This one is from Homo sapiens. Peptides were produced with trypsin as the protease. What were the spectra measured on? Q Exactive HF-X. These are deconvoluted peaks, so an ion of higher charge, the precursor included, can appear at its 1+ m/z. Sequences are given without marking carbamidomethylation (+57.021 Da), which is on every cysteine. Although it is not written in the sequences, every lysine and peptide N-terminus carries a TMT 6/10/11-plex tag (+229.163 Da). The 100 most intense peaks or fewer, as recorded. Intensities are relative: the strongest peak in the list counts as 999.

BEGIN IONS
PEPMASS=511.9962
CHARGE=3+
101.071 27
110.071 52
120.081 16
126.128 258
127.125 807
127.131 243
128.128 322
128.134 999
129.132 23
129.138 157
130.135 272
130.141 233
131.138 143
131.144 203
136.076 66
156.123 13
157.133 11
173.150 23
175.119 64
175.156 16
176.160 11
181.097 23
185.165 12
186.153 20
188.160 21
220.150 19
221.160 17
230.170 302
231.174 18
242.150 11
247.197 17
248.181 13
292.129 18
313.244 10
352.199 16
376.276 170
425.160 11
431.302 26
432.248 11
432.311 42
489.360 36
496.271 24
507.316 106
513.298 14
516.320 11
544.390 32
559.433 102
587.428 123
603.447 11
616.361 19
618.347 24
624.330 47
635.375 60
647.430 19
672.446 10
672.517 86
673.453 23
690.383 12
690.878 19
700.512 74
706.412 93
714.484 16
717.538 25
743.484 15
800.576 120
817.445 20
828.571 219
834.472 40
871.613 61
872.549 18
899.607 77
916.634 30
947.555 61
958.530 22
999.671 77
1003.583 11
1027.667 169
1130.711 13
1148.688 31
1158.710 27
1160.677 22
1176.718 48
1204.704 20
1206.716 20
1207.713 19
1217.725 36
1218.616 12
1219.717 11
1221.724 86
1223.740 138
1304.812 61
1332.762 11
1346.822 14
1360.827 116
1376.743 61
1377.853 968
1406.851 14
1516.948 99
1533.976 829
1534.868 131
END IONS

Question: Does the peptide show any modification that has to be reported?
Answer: No.

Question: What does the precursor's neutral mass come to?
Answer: 1532.967 Da, calculated as (m/z − 1.00728) × 3.

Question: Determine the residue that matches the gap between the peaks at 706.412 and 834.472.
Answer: gap=128.060; residue=glutamine (Q); residue mass=128.059

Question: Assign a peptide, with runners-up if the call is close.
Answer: KLQAQMK - 99%

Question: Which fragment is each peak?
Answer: 128.134 [tag reporter] | 1533.976 [parent] | 127.125 [tag reporter] | 128.128 [tag reporter] | 230.170 [intact tag] | 130.135 [tag reporter] | 126.128 [tag reporter] | 127.131 [tag reporter] | 130.141 [tag reporter] | 828.571 [b3] | 131.144 [tag reporter] | 376.276 [y1] | 1027.667 [b5] | 129.138 [tag reporter] | 131.138 [tag reporter] | 587.428 [b1] | 800.576 [a3] | 507.316 [y2] | 559.433 [a1] | 706.412 [y4] | 672.517 [a2] | 899.607 [b4] | 999.671 [a5] | 700.512 [b2] | 871.613 [a4] | 947.555 [y6] | 635.375 [y3] | 834.472 [y5] | 1158.710 [b6] | 101.071 [Q immonium] | 618.347 [y3-NH3] | 129.132 [tag reporter] | 817.445 [y5-NH3] | 231.174 [intact tag M+1] | 1130.711 [a6]

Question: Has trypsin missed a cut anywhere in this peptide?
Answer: The chain stayed uncut after K1, which makes 1.

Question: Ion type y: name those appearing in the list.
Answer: y1, y2, y3, y4, y5 and y6.

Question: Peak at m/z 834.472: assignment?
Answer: The ion at m/z 834.472 is y5, corresponding to the last 5 residues (QAQMK), charge 1+.

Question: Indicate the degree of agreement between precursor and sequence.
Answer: Theoretical m/z 511.9966; mass error -0.9 ppm.